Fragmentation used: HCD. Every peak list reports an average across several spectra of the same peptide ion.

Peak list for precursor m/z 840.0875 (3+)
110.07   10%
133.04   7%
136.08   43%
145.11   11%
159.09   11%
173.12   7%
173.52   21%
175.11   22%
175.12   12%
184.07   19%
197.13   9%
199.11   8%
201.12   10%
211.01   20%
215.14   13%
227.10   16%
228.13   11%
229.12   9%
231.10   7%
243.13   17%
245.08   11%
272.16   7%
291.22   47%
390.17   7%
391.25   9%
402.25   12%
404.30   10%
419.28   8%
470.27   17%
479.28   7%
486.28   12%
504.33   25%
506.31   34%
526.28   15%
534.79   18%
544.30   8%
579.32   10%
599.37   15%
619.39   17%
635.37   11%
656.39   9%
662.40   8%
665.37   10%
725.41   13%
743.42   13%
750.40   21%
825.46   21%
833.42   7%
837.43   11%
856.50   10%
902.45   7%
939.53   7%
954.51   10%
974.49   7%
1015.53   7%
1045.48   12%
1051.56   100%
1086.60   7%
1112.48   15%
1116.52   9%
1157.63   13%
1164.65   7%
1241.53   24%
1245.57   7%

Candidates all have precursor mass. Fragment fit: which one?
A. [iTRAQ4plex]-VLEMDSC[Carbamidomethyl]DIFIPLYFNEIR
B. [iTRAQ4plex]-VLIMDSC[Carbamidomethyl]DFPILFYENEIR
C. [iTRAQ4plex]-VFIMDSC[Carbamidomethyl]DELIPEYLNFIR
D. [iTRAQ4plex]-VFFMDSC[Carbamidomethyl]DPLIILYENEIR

[iTRAQ4plex]-VFIMDSC[Carbamidomethyl]DELIPEYLNFIR, candidate C.

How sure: near certain
Fragment assignments: {"y1+": 175.12, "y5+": 662.40, "y6+": 825.46, "y7+": 954.51, "y8+": 1051.56, "y8++": 526.28, "y9+": 1164.65, "b2+": 391.25, "b3+": 504.33, "b4+": 635.37, "b5+": 750.40, "b6+": 837.43, "b8+": 1112.48, "b9+": 1241.53, "int PEY": 390.17, "imm(C(cam))": 133.04, "imm(Y)": 136.08, "intact tag": 145.11}